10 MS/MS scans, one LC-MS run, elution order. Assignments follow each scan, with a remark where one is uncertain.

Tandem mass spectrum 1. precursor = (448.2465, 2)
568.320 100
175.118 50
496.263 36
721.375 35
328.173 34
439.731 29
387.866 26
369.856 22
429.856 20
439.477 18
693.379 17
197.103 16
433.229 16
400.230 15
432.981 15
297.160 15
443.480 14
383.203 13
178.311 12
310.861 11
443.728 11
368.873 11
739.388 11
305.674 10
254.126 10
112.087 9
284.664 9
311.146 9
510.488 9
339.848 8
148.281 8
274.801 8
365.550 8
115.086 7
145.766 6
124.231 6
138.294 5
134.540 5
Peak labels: -
Candidate peptides: unknown

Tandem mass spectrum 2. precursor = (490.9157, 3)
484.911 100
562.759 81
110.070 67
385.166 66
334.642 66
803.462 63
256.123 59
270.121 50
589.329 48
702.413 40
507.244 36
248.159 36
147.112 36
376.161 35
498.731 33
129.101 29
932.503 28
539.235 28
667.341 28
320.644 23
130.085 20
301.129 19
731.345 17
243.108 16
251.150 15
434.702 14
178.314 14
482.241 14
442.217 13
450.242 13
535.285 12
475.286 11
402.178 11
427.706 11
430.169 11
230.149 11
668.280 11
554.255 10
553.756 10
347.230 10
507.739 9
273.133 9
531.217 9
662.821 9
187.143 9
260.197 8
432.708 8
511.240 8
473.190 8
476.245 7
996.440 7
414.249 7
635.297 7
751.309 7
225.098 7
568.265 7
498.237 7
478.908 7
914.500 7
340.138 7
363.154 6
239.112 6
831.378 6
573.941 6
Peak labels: 147.112 y(1) +K; 248.159 y(2) +T; 347.230 y(3) +V; 475.286 y(4) +Q; 589.329 y(5) +N; 702.413 y(6) +I; 803.462 y(7) +T; 932.503 y(8) +E; 535.285 y(9)^2 +H; 667.341 y(11)^2 +YT; 301.129 b(2) +HY; 402.178 b(3) +T; 539.235 b(4) +H; 270.121 b(4)^2; 668.280 b(5) +E; 334.642 b(5)^2; 385.166 b(6)^2 +T; 498.731 b(8)^2 +IN; 562.759 b(9)^2 +Q; 662.821 b(11)^2 +VT; 129.101 y(1)-18; 130.085 y(1)-17; 230.149 y(2)-18; 914.500 y(8)-18; 751.309 b(6)-18; 376.161 b(6)-18^2; 432.708 b(7)-18^2; 553.756 b(9)-18^2; 273.133 a(2); 511.240 a(4); 484.911 precursor-18^3; 239.112 TH internal; 243.108 NQ internal; 531.217 YTHE internal; 110.070 imm. H; 554.255 b(9)-18^2 13C
Candidate peptides:
#1 HYTHETINQVTK (99%)
Formula: C64H99N19O21; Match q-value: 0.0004

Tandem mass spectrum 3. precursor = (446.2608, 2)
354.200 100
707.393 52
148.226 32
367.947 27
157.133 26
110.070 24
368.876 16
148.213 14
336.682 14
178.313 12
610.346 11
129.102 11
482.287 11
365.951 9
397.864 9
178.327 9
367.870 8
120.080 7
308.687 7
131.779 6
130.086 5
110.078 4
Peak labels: 482.287 y(4); 610.346 y(5) +Q; 707.393 y(6) +P; 354.200 y(6)^2; 157.133 a(2); 110.070 imm. H
Candidate peptides:
#1 AIPQGHLR (75%)

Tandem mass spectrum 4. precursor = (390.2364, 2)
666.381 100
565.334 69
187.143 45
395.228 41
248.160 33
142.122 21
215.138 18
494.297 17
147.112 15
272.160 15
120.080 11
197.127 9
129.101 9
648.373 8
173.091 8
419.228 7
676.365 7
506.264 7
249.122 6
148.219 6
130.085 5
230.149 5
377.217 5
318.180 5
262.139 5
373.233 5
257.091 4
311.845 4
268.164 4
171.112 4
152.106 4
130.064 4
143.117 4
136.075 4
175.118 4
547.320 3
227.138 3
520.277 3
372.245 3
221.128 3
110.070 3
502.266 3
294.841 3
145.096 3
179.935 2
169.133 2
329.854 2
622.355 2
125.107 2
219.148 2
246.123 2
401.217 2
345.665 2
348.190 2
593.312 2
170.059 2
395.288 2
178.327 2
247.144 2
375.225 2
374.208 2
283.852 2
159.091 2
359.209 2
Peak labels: 147.112 y(1) +K; 248.160 y(2) +T; 395.228 y(3) +F; 494.297 y(4) +V; 565.334 y(5) +A; 666.381 y(6) +T; 215.138 b(2) +IT; 129.101 y(1)-18; 130.085 y(1)-17; 230.149 y(2)-18; 377.217 y(3)-18; 547.320 y(5)-18; 648.373 y(6)-18; 197.127 b(2)-18; 268.164 b(3)-18; 187.143 a(2); 143.117 AV-28 internal; 145.096 TA-28 internal; 171.112 AV internal; 173.091 TA internal; 219.148 VF-28 internal; 221.128 FT-28 internal; 247.144 VF internal; 249.122 FT internal; 272.160 TAV internal; 318.180 AVF internal; 348.190 VFT internal; 419.228 TAVF internal; 120.080 imm. F
Candidate peptides:
#1 ITAVFTK (98%)
Formula: C37H62N8O10; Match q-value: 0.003

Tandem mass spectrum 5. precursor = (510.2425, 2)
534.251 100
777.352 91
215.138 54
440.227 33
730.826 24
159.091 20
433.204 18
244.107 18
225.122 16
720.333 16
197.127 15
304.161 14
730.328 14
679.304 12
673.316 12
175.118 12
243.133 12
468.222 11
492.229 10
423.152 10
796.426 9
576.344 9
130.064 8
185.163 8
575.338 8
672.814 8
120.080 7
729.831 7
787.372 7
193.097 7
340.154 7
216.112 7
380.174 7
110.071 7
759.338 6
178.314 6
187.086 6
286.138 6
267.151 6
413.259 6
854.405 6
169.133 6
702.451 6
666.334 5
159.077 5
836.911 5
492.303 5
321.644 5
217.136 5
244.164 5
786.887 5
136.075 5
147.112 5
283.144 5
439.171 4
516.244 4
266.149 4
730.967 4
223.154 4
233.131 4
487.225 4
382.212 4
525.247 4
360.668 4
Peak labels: 175.118 y(1) +R; 304.161 y(2) +E; 433.204 y(3) +E; 534.251 y(4) +T; 720.333 y(5) +W; 360.668 y(5)^2; 777.352 y(6) +G; 243.133 b(2) +EL; 516.244 y(4)-18; 759.338 y(6)-18; 380.174 y(6)-18^2; 225.122 b(2)-18; 468.222 b(4)-18; 215.138 a(2); 216.112 GW-28 internal; 244.107 GW internal; 159.091 imm. W
Candidate peptides:
#1 ELGWTEER (95%)
Formula: C44H66N12O16; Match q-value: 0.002

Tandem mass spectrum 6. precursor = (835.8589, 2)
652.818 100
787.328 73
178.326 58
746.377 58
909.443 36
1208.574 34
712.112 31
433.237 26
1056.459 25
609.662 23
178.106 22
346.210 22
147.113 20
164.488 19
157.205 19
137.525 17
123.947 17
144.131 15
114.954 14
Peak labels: -
Candidate peptides: unassigned

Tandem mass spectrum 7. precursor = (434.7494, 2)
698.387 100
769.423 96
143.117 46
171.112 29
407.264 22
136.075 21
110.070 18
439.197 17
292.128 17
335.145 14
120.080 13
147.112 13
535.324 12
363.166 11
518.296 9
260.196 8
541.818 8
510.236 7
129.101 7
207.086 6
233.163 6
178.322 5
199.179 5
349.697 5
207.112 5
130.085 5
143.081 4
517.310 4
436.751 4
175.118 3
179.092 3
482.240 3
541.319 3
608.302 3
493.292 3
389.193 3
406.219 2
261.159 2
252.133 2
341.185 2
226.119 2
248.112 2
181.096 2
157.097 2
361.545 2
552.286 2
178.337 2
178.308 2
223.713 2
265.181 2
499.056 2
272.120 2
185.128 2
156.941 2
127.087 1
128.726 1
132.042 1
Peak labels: 147.112 y(1) +K; 260.196 y(2) +L; 407.264 y(3) +F; 535.324 y(4) +Q; 698.387 y(5) +Y; 349.697 y(5)^2; 769.423 y(6) +A; 171.112 b(2) +VA; 129.101 y(1)-18; 130.085 y(1)-17; 517.310 y(4)-18; 518.296 y(4)-17; 341.185 y(5)-17^2; 143.117 a(2); 233.163 FL-28 internal; 261.159 FL internal; 292.128 YQ internal; 363.166 AYQ internal; 439.197 YQF internal; 510.236 AYQF internal; 120.080 imm. F; 136.075 imm. Y
Candidate peptides:
#1 VAYQFLK (98%)
Formula: C43H65N9O10; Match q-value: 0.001

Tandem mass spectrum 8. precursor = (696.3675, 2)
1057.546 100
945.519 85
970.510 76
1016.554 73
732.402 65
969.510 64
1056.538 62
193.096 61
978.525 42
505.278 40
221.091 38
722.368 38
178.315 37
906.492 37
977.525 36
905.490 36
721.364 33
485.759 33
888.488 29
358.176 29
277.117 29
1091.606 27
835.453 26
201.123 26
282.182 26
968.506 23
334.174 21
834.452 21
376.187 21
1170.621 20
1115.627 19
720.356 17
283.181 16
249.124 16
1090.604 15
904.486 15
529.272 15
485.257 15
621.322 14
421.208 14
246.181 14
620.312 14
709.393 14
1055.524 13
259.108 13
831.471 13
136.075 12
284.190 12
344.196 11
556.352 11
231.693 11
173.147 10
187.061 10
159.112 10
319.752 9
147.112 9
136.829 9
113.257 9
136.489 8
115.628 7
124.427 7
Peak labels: 147.112 y(1) +K; 505.278 y(4) +PNF; 732.402 y(7) +GGL; 831.471 y(8) +V; 888.488 y(9) +G; 945.519 y(10) +G; 1016.554 y(11) +A; 1115.627 y(12) +V; 277.117 b(2) +EF; 376.187 b(3) +V; 259.108 b(2)-18; 358.176 b(3)-18; 249.124 a(2)
Candidate peptides:
#1 EFVAGGVGGLPNFK (99%)
Formula: C65H98N16O18; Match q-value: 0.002

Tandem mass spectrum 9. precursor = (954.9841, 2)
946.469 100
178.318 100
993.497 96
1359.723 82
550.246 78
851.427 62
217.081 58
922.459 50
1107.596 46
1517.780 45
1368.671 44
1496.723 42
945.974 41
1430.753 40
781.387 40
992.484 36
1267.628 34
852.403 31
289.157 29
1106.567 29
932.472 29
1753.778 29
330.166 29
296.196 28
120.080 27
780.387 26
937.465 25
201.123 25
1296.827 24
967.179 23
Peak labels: -
Candidate peptides: no confident match

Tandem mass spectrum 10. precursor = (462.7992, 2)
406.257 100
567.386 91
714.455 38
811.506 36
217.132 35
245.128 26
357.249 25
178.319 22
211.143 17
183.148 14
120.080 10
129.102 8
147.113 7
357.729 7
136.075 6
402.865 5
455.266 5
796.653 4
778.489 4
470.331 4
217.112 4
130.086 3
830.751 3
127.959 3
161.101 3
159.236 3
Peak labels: 147.113 y(1) +K; 357.249 y(3) +PL; 470.331 y(4) +L; 567.386 y(5) +P; 714.455 y(6) +F; 357.729 y(6)^2; 811.506 y(7) +P; 406.257 y(7)^2; 211.143 b(2) +IP; 455.266 b(4) +FP; 778.489 b(7) +LPL; 129.102 y(1)-18; 130.086 y(1)-17; 183.148 a(2); 217.132 PF-28 internal; 245.128 PF internal; 120.080 imm. F
Candidate peptides:
#1 IPFPLPLK (98%)
Formula: C48H77N9O9; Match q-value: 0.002

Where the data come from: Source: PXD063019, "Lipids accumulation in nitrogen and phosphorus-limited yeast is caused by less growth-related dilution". Species listed for the study: Yarrowia lipolytica and Rhodotorula toruloides. Digest: trypsin. The experiment used HCD for fragmentation.